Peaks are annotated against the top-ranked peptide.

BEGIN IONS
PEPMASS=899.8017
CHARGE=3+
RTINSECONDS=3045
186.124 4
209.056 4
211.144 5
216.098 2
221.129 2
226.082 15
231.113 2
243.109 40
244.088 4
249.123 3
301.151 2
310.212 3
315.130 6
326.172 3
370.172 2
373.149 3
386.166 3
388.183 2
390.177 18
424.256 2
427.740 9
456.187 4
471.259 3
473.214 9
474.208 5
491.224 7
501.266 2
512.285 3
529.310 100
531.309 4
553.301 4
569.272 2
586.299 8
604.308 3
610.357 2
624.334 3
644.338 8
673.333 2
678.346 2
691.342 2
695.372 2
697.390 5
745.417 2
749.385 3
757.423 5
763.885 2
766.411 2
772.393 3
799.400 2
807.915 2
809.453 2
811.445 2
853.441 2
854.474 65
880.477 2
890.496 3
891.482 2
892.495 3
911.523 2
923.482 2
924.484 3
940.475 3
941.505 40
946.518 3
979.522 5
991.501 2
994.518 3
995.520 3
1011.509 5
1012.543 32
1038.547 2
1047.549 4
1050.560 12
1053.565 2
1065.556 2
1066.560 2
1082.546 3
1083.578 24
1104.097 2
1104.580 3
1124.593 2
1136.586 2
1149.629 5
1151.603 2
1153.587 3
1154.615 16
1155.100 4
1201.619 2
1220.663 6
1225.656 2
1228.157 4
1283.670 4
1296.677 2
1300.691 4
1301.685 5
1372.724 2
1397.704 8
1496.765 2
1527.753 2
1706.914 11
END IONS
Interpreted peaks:
186.124 → GK internal
211.144 → PL internal
221.129 → FT-CO internal
226.082 → b2-NH3
231.113 → FT-H2O internal
243.109 → b2
249.123 → FT internal
301.151 → DGK internal
310.212 → PLV internal
315.130 → NEA internal
326.172 → PLD internal
373.149 → b3-NH3
386.166 → NEAA internal
388.183 → SDGK internal
390.177 → b3
424.256 → PLVN internal
427.740 → y8++
471.259 → y9++
473.214 → b4-H2O
491.224 → b4
512.285 → y5-NH3
529.310 → y5
553.301 → PLVNE internal
586.299 → b5-H2O
604.308 → b5
624.334 → PLVNEA internal
644.338 → y6
673.333 → b6-H2O
691.342 → b6
757.423 → y7
763.885 → b14-NH3++
772.393 → b14++
799.400 → b15-NH3++
807.915 → b15++
854.474 → y8
924.484 → y9-NH3
941.505 → y9
946.518 → y19++
994.518 → y10-H2O
995.520 → y10-NH3
1012.543 → y10
1038.547 → y21-H2O++
1047.549 → y21++
1065.556 → y11-H2O
1066.560 → y11-NH3
1083.578 → y11
1104.097 → y22++
1154.615 → y12
1201.619 → b11
1228.157 → y24++
1283.670 → y13
1300.691 → b12
1301.685 → b12 isotope
1397.704 → y14
1496.765 → y15
1706.914 → y17
Leading candidate: NQFTLSDGKPLVNEAAASPLDPSAVR, probability 99%
Theoretical neutral mass: 2696.3770 Da
Error: +2.3 ppm
Intensity explained: 80%
Bond coverage: 18 of 25
Protein: ATP synthase subunit alpha (atpA, Q0RDB2)
Position in protein: 510-535
Order taken from the database: N1-Q2, G8-K9, P10-L11, P22-R26

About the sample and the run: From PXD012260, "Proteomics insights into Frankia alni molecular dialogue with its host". Source species: Frankia alni ACN14a. Sample conditions: strain: ACN14a. The digest was prepared with trypsin. Spectra were acquired on Q Exactive.